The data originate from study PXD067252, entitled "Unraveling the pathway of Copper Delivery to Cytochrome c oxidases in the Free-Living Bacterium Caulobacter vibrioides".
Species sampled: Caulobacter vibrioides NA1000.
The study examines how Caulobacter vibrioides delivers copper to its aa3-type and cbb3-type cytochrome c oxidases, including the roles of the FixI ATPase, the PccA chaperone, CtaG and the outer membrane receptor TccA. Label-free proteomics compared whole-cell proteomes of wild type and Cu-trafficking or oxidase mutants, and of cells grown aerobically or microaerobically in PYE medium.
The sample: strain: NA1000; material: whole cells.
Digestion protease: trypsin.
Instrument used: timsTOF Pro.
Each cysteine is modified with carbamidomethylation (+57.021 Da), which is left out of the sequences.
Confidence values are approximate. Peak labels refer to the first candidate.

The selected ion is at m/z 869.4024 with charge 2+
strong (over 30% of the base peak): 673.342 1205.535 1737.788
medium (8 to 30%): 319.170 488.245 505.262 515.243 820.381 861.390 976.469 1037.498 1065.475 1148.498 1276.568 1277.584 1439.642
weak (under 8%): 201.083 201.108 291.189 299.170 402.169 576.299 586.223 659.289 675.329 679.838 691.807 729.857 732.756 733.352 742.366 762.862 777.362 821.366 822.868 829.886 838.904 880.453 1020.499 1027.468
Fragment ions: 319.17 -> y3 +SGR, 505.26 -> y4 +W, 576.30 -> y5 +A, 673.34 -> y6 +P, 820.38 -> y7 +M[Oxidation], 976.47 -> y9 +GV, 1148.50 -> y11 +N[Deamidated]G, 1205.54 -> y12 +G, 1276.57 -> y13 +A, 1439.64 -> y14 +Y, 299.17 -> b3 +GQI, 1065.48 -> b11
Call: GQIYAGN[Deamidated]GGVM[Oxidation]PAWSGR - good
Elemental formula: C75H112N22O24S; Calculated mass: 1736.7941 Da